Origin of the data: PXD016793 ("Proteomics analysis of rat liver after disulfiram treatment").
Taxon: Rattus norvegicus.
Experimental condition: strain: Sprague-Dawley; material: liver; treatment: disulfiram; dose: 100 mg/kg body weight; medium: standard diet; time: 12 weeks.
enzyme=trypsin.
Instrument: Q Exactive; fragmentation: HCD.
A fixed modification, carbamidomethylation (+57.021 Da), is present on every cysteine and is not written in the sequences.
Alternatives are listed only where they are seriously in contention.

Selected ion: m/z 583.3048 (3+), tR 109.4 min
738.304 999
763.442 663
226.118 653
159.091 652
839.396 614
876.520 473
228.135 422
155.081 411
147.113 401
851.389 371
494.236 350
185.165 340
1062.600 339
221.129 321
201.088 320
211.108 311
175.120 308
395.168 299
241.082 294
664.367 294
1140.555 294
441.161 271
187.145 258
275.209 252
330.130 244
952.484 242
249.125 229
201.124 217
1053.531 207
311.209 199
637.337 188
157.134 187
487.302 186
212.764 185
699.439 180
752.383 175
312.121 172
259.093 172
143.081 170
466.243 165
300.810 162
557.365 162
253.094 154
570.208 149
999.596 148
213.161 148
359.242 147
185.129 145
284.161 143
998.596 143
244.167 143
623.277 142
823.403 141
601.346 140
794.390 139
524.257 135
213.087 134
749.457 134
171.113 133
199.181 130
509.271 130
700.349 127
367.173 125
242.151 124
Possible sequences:
* VQEEAEWLVM(ox)ELKK	99%
Modified residues: oxidation on M10 | Calculated mass: 1746.8862 Da | Mass error: +3.6 ppm | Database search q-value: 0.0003 | Source protein: Cytochrome P450 2C12, female-specific (Cyp2c12, P11510) | Taxon: Rattus norvegicus | Observed mass: 1746.893 Da
Fragment ions:
738.304 999 ?
763.442 663 y6
226.118 653 ?
159.091 652 imm W
839.396 614 ?
876.520 473 y7
228.135 422 b2
155.081 411 ?
147.113 401 y1
851.389 371 ?
494.236 350 ?
185.165 340 ?
1062.600 339 y8
221.129 321 ?
201.088 320 ?
211.108 311 b2-NH3
175.120 308 ?
395.168 299 ?
241.082 294 ?
664.367 294 y5
1140.555 294 ?
441.161 271 ?
187.145 258 ?
275.209 252 y2
330.130 244 internal-EEA
952.484 242 ?
249.125 229 ?
201.124 217 ?
1053.531 207 ?
311.209 199 ?
637.337 188 ?
157.134 187 ?
487.302 186 ?
212.764 185 ?
699.439 180 y6-CH4SO
752.383 175 y12-NH3++
312.121 172 internal-EEA-H2O
259.093 172 ?
143.081 170 ?
466.243 165 ?
300.810 162 ?
557.365 162 ?
253.094 154 ?
570.208 149 ?
999.596 148 y8-CH4SO M+1
213.161 148 ?
359.242 147 ?
185.129 145 ?
284.161 143 ?
998.596 143 y8-CH4SO
244.167 143 ?
623.277 142 ?
823.403 141 ?
601.346 140 ?
794.390 139 ?
524.257 135 ?
213.087 134 ?
749.457 134 ?
171.113 133 ?
199.181 130 ?
509.271 130 ?
700.349 127 ?
367.173 125 ?
242.151 124 ?